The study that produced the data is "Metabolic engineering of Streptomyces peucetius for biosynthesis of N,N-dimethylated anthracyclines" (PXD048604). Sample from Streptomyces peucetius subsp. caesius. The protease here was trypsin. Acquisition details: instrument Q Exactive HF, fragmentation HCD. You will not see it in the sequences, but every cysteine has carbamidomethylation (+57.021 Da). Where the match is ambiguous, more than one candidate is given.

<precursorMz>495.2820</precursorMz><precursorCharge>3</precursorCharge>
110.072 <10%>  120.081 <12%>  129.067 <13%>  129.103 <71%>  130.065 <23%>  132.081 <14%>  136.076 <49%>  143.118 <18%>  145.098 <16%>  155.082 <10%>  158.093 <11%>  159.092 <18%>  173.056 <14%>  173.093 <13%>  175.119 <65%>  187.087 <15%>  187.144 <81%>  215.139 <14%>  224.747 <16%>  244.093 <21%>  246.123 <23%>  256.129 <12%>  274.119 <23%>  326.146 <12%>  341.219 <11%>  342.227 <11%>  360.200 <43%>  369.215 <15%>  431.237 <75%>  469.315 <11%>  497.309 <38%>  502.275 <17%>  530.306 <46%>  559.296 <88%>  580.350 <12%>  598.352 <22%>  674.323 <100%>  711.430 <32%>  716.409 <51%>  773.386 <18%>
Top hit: TIKPGTLVDGAAGQR
Probability correct: 0.99
Elemental formula: C63H110N20O21
Theoretical neutral mass: 1482.8154 Da
Precursor error: +5.9 ppm
Stretches of unproven order: T1-I2, K3-G5, G13-Q14
Explained peaks: 129.067 -> internal GA; 155.082 -> internal PG; 158.093 -> y1-NH3; 173.056 -> internal DG; 175.119 -> y1; 187.144 -> a2; 215.139 -> b2; 244.093 -> internal DGA; 256.129 -> internal PGT; 360.200 -> y3; 369.215 -> internal PGTL; 431.237 -> y4; 469.315 -> a5; 497.309 -> b5; 502.275 -> y5; 559.296 -> y6; 580.350 -> b6-H2O; 598.352 -> b6; 674.323 -> y7; 773.386 -> y8